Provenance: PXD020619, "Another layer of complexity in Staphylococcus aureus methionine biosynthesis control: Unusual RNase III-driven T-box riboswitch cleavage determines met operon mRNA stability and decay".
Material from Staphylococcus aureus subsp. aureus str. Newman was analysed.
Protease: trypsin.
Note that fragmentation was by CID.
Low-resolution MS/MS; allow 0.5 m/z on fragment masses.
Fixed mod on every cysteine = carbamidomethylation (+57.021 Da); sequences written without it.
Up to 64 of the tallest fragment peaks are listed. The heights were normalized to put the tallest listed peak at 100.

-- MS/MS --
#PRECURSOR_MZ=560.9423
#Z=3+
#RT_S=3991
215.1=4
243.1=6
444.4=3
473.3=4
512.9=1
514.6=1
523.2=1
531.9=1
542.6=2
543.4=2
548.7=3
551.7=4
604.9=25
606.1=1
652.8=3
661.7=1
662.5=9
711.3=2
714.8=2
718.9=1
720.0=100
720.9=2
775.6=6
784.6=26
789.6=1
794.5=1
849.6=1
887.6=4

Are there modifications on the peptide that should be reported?
The answer is yes: a heavy SILAC label on R14.

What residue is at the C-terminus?
Arginine, written R.

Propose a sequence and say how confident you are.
{"IEDDPSHPEYIVTR[Label:13C(6)15N(4)]": "secure"}

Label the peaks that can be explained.
ion	m/z
a2+	215.1
b2+	243.1
y7++	444.4
b4+	473.3
y10++	604.9
y11++	662.5
y12++	720.0
y13-H2O++	775.6
y13++	784.6
y7+	887.6